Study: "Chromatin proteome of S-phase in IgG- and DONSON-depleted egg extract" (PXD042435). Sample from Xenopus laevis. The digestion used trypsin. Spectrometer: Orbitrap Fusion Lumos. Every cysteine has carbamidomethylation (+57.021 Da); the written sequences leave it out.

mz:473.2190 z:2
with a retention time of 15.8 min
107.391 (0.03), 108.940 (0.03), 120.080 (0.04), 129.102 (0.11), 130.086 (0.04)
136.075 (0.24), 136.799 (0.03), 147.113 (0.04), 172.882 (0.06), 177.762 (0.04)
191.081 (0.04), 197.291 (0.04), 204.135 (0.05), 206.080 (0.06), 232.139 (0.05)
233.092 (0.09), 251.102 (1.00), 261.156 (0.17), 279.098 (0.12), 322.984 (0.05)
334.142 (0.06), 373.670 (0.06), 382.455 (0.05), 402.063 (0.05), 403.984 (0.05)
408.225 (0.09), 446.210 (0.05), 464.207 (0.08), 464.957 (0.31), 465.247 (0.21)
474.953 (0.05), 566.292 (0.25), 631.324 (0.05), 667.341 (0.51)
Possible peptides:
- DYTTGFGGK: 0.99
Formula: C42H60N10O15
Error: -0.5 ppm
Matched intensity: 69%
Backbone bonds with an ion: 7 of 8
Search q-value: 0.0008
Interpreted peaks:
* 120.080 = Imm-F
* 129.102 = y1-H2O
* 130.086 = y1-NH3
* 136.075 = Imm-Y
* 147.113 = y1
* 204.135 = y2
* 251.102 = a2
* 261.156 = y3
* 279.098 = b2
* 408.225 = y4
* 465.247 = y5
* 566.292 = y6
* 667.341 = y7